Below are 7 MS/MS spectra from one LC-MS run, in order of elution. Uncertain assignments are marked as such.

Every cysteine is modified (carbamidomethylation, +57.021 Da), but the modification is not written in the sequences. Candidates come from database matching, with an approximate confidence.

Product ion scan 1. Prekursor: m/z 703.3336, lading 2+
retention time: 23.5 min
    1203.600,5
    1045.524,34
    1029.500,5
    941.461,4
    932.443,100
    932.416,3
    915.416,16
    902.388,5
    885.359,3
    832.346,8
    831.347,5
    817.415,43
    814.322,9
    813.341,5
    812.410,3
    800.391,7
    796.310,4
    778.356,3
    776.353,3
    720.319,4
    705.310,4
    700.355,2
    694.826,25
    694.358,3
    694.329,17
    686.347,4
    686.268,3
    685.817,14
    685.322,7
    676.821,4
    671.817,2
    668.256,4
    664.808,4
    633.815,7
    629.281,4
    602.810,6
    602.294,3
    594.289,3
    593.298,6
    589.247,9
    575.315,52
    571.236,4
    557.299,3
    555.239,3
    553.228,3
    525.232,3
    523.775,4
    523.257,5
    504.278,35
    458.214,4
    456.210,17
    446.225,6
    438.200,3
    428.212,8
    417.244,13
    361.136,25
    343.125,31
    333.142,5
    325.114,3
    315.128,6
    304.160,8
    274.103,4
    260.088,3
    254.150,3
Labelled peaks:
  304.160 y2
  417.244 y3
  504.278 y4
  575.315 y5
  817.415 y7
  932.443 y8
  1045.524 y9
  1203.600 y11
  602.294 y11++
  260.088 b3
  361.136 b4
  589.247 b6
  831.347 b8
  902.388 b9
  557.299 y5-H2O
  686.347 y6-NH3
  800.391 y7-NH3
  915.416 y8-NH3
  458.214 y8-NH3++
  593.298 y11-H2O++
  343.125 b4-H2O
  456.210 b5-H2O
  571.236 b6-H2O
  686.268 b7-NH3
  813.341 b8-H2O
  814.322 b8-NH3
  885.359 b9-NH3
  333.142 a4
  694.329 precursor-H2O++
  694.826 precursor-NH3++
  274.103 internal-DGT
Proposed peptide: SDGTIDNQASIER
Confidence: 99%
Next best: none in contention
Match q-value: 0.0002

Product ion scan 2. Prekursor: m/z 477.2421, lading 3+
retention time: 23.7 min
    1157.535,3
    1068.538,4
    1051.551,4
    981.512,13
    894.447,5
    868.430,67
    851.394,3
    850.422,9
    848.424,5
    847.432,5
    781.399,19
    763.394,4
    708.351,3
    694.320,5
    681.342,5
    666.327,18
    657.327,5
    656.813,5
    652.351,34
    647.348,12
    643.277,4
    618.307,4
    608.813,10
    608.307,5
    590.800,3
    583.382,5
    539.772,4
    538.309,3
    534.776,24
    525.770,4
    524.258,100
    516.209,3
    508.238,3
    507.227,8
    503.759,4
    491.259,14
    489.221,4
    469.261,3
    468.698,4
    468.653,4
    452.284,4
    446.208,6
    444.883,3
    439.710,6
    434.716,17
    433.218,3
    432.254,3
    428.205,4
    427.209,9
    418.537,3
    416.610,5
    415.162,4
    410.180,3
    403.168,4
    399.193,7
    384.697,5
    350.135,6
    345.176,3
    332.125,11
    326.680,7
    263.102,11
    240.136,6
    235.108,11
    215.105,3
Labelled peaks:
  427.209 y3
  524.258 y4
  652.351 y5
  326.680 y5++
  868.430 y7
  434.716 y7++
  981.512 y8
  491.259 y8++
  1068.538 y9
  534.776 y9++
  608.307 y10++
  215.105 b2
  410.180 y3-NH3
  507.227 y4-NH3
  850.422 y7-H2O
  851.394 y7-NH3
  525.770 y9-H2O++
  656.813 y11-H2O++
  235.108 internal-FS
  263.102 internal-DF
  332.125 internal-DFS-H2O
  345.176 internal-TDK
  350.135 internal-DFS
Proposed peptide: VDFSITDKPHDR
Confidence: 99%
Next best: none in contention
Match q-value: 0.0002 | Source protein: RRM domain-containing protein (XAT740_LOCUS28356, A0A815D1V6) | Residues: 132-143

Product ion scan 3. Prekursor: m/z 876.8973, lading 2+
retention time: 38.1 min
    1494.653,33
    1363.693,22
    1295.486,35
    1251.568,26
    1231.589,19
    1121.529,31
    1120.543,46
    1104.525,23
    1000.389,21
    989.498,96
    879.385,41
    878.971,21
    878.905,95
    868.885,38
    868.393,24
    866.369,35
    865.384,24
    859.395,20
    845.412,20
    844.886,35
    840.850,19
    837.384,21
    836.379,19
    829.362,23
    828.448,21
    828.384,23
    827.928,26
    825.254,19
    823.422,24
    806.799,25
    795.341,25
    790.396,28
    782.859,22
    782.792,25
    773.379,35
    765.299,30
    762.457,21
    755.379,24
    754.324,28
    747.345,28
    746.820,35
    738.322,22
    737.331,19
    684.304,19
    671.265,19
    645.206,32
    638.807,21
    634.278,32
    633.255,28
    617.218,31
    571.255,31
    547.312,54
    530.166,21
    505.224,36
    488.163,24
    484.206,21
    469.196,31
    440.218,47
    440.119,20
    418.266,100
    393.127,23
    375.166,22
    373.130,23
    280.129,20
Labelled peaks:
  418.266 y4
  547.312 y5
  790.396 y7
  989.498 y9
  1120.543 y10
  746.820 y13++
  633.255 b5
  773.379 y7-NH3
  738.322 y13-NH3++
  440.218 b4-CH4SO
  868.393 precursor-NH3++
Proposed peptide: M[+15.9949]LQDEMAQQDESIAK
Confidence: 90%
Next best: none in contention
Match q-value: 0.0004

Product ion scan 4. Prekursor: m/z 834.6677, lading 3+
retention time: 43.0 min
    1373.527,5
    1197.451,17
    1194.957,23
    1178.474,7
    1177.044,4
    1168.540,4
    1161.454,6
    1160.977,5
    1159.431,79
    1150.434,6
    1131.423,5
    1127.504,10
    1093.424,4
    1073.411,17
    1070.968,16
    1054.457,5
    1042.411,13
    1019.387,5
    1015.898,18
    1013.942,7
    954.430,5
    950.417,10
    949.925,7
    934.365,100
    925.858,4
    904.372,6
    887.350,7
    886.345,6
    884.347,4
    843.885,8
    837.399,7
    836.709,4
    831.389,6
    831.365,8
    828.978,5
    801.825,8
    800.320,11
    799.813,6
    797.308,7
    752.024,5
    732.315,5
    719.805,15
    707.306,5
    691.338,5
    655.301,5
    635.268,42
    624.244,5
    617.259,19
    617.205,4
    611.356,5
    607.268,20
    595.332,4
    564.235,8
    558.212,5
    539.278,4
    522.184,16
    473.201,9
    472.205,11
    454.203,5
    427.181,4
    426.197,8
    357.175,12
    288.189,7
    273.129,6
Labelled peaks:
  624.244 y5
  1178.474 y10
  719.805 y12++
  799.813 y13++
  934.365 y16++
  1015.898 y17++
  1073.411 y18++
  1159.431 y20++
  1194.957 y21++
  357.175 b4
  472.205 b5
  635.268 b6
  732.315 b7
  904.372 b9
  1161.454 b11
  925.858 y16-NH3++
  1150.434 y20-H2O++
  617.259 b6-H2O
  886.345 b9-H2O
  607.268 a6
  828.978 precursor-NH3+++
  558.212 internal-CPYH
Proposed peptide: IAGDDYPGDCPYHGSCIEGMCK
Confidence: 99%
Next best: none in contention
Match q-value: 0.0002

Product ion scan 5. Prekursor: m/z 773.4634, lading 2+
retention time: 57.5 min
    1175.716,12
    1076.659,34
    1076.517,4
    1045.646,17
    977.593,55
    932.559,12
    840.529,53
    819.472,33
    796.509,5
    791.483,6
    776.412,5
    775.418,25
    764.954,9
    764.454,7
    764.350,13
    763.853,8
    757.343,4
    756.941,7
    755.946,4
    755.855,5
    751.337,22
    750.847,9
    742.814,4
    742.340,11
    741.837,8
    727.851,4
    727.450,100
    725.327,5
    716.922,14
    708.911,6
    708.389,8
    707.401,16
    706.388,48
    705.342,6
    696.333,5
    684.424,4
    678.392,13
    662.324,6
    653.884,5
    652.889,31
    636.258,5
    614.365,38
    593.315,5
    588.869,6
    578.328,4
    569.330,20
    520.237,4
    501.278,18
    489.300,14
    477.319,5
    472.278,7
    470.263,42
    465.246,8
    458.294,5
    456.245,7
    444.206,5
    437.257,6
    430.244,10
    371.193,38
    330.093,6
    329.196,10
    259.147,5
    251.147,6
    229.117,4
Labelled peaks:
  329.196 y3
  430.244 y4
  501.278 y5
  614.365 y6
  727.450 y7
  840.529 y8
  977.593 y9
  489.300 y9++
  1076.659 y10
  1175.716 y11
  652.889 y12++
  716.922 y13++
  371.193 b3
  470.263 b4
  569.330 b5
  706.388 b6
  819.472 b7
  932.559 b8
  1045.646 b9
  678.392 a6
  791.483 a7
  764.454 precursor-H2O++
  764.954 precursor-NH3++
  229.117 internal-EV
  456.245 internal-QEVV
  465.246 internal-EVVH
  477.319 internal-HIII
Proposed peptide: LQEVVHIIIATPGR
Confidence: 50%
Next best: LQEVVHILIATPGR - 50%
These differ only by I and L, which have the same mass.

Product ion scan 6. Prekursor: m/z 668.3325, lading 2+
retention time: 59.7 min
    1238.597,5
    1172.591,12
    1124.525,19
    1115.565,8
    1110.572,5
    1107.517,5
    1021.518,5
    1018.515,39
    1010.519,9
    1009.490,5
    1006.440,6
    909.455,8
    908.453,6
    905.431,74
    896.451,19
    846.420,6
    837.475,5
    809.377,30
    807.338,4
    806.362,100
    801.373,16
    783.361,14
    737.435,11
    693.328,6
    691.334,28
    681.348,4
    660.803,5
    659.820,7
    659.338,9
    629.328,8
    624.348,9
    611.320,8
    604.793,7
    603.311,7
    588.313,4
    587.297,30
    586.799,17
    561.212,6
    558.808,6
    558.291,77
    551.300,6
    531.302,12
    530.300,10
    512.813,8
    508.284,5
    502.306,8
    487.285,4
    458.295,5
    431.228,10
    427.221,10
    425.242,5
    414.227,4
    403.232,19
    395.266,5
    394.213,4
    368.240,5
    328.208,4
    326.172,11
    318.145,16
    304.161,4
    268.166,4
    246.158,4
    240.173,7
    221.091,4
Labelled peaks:
  246.158 y2
  531.302 y4
  691.334 y5
  806.362 y6
  905.431 y7
  1018.515 y8
  1115.565 y9
  558.291 y9++
  1172.591 y10
  586.799 y10++
  221.091 b2
  318.145 b3
  431.228 b4
  530.300 b5
  403.232 a4
  502.306 a5
  659.820 precursor-NH3++
  268.166 internal-GPL
  425.242 internal-PLVD
  561.212 internal-VDCW
Proposed peptide: YGPLVDCWVAR
Confidence: 99%
Next best: none in contention
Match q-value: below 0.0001

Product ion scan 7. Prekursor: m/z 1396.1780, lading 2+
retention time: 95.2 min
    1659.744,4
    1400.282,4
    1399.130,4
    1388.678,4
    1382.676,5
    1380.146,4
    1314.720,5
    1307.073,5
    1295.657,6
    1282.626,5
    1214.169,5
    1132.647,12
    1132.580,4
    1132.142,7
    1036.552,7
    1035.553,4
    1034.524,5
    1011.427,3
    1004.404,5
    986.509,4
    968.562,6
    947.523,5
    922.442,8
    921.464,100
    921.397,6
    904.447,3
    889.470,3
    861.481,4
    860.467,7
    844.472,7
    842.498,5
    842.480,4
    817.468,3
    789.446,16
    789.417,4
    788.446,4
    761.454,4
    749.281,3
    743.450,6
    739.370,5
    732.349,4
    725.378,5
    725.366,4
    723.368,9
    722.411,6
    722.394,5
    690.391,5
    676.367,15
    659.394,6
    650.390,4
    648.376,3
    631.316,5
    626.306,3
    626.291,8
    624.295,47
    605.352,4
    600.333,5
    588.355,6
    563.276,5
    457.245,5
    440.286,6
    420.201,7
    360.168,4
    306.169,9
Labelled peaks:
  420.201 y3
  624.295 y5
  723.368 y6
  921.464 y8
  1659.744 y14
  563.276 b5
  676.367 b6
  789.446 b7
  947.523 b9
  1132.580 b11
  1295.657 b12
  1382.676 b13
  904.447 y8-NH3
  842.480 b8-H2O
  761.454 a7
  440.286 internal-VNLI
Proposed peptide: TTFVNLIASGQYSEDMIPTVGFNMR
Confidence: 90%
Next best: none in contention
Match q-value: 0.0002

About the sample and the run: Organism(s): Adineta vaga. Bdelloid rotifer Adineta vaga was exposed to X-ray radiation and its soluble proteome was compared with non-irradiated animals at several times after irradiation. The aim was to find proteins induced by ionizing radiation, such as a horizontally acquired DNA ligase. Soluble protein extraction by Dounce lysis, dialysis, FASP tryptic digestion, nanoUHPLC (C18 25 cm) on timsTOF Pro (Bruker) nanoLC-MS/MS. Sample details: material: whole animal soluble protein extract. Proteins were subjected to digestion with trypsin. Recorded on timsTOF Pro.